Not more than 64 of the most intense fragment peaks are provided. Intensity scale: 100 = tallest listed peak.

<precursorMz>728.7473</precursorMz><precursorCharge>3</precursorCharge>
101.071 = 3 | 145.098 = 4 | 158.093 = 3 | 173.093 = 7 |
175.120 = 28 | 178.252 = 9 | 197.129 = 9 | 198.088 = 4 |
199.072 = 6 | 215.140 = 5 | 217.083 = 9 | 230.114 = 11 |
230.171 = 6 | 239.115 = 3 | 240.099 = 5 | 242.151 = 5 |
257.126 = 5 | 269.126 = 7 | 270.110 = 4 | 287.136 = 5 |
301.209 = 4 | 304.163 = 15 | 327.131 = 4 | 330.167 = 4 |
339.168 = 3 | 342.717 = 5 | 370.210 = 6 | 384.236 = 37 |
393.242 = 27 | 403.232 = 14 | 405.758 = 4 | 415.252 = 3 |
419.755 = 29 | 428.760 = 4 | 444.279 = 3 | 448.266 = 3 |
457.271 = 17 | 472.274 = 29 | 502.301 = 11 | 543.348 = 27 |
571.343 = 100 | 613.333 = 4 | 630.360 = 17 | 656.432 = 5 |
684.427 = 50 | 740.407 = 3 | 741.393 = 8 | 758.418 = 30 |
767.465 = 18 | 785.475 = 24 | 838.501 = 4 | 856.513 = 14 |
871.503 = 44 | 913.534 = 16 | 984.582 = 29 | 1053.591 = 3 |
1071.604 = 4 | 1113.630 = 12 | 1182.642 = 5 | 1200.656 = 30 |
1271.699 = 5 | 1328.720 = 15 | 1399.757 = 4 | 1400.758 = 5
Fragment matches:
ion	m/z
y1 +R	175.120
y2 +E	304.163
y3 +V	403.232
y4 +V	502.301
y5 +Q	630.360
y6 +Q	758.418
y7 +L	871.503
y9 +EI	1113.630
y11 +AS	1271.699
y12 +G	1328.720
y13 +A	1399.757
b1 +(+229.16)-A	301.209
b3 +GG	415.252
b4 +G	472.274
b5 +V	571.343
b6 +I	684.427
b7 +T	785.475
b8 +A	856.513
b9 +G	913.534
b11 +AS	1071.604
b12 +E	1200.656
y1-NH3	158.093
y2-NH3	287.136
y5-NH3	613.333
y6-H2O	740.407
y6-NH3	741.393
b7-H2O	767.465
b8-H2O	838.501
b11-H2O	1053.591
b12-H2O	1182.642
a4	444.279
a5	543.348
a6	656.432
internal-TA-CO	145.098
internal-TA	173.093
internal-IT-H2O	197.129
internal-SE-H2O	199.072
internal-IT	215.140
internal-SE	217.083
internal-TAG	230.114
internal-LQ	242.151
internal-QQ	257.126
internal-SEI	330.167
internal-LQQ	370.210
immonium Q	101.071
intact tag	230.171
y13 isotope	1400.758
Best hit: (+229.16)-AGGGVITAGASEILQQVVER
ID confidence: very high
Mods: a TMT 6/10/11-plex tag on the N-terminus
Theoretical neutral mass: 2183.2113 Da
Mass error: +4.0 ppm
Share of listed intensity explained: 77%
Bonds covered: 17 of 19
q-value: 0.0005
From protein: Acetolactate synthase (Dhaf_2482, B8FU96)
Taxon: Desulfitobacterium hafniense
Neutral mass: 2183.220 Da
Cleavage: one end was not made by the enzyme
Residues the ladder does not order: A10-S11

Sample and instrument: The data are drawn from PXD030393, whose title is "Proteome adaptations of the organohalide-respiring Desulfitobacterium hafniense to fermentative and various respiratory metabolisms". Organism of origin: Desulfitobacterium hafniense DCB-2. Sample details: strain: DCB-2; material: cells; extract: OFF-Gel peptide fraction; fraction: 02. The digest was prepared with trypsin. Which instrument and fragmentation? Orbitrap Fusion Lumos and HCD.